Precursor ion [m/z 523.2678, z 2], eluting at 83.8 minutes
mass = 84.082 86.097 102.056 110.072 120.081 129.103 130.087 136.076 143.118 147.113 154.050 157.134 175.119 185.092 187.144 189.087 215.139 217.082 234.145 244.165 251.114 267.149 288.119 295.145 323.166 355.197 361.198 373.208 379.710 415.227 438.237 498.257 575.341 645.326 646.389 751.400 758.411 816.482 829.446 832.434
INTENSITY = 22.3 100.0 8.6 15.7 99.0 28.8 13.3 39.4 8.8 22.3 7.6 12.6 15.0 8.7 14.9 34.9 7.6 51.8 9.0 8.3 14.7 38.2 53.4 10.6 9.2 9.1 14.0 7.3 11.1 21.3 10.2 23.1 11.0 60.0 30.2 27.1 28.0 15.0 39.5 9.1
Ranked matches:
* SEAIFHWR, probability 99%
Modifications: none; Monoisotopic mass: 1044.5141 Da; Precursor error: +6.6 ppm; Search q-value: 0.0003; Order taken from the database: S1-E2
Fragment ions: y1 (175.119); y2 (361.198); y3 (498.257); y4 (645.326); y4++ (323.166); y5 (758.411); y5++ (379.710); y6 (829.446); y6++ (415.227); b2 (217.082); b3 (288.119); a2 (189.087); imm L/I (86.097); imm E (102.056); imm H (110.072); imm F (120.081)

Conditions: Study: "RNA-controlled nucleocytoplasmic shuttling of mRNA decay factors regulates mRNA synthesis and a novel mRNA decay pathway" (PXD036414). Taxon: Saccharomyces cerevisiae. Sample details: treatment: anti-FLAG pull-down (bait Xrn1-FLAG); extract: SDS-PAGE in-gel tryptic digest. Proteins were digested with trypsin. Data were collected with HCD fragmentation on Q Exactive.